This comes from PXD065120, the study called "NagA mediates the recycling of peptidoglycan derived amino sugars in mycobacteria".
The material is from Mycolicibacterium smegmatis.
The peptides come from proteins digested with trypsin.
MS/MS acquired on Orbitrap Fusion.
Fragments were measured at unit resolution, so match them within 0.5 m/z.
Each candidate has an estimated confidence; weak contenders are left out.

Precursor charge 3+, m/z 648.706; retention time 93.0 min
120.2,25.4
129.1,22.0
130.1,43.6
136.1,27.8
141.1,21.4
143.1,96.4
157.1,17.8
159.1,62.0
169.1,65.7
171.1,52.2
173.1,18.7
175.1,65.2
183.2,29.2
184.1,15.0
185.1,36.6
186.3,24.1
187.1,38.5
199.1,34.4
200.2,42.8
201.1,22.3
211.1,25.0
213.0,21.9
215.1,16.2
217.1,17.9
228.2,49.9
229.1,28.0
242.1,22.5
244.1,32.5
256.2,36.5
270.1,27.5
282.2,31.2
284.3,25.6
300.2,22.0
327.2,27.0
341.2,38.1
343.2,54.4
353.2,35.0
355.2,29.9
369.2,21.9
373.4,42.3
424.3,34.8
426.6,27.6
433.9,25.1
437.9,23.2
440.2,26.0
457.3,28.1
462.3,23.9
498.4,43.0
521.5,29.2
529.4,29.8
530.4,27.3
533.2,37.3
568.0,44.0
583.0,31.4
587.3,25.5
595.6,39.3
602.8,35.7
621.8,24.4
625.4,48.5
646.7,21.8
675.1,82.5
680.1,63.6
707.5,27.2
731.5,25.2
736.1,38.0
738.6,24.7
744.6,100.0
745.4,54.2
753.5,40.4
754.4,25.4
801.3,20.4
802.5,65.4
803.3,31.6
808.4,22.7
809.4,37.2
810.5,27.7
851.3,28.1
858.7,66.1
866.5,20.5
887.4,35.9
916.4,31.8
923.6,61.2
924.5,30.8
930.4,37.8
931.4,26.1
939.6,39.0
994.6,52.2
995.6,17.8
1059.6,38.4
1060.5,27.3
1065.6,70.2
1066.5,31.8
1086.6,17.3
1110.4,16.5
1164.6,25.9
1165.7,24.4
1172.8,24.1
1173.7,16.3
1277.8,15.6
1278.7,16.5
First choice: AATPAIAALVAAGIQHDVVR
Estimated probability: 0.99
Elemental formula: C86H146N26O25; Calculated monoisotopic mass: 1943.0952 Da; Bond coverage: 14 of 19; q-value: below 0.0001
Peak identities:
* 143.1 = b2+
* 175.1 = y1+
* 244.1 = b3+
* 341.2 = b4+
* 373.4 = y3+
* 433.9 = y7++
* 440.2 = b10++
* 462.3 = y8++
* 533.2 = y10++
* 568.0 = y17+++
* 583.0 = y11++
* 625.4 = y5+
* 675.1 = y13++
* 753.5 = y6+
* 754.4 = y6+ 13C
* 802.5 = y16++
* 851.3 = y17++
* 866.5 = y7+
* 923.6 = y8+
* 924.5 = y8+ 13C
* 994.6 = y9+
* 995.6 = y9+ 13C
* 1065.6 = y10+
* 1066.5 = y10+ 13C
* 1164.6 = y11+
* 1277.8 = y12+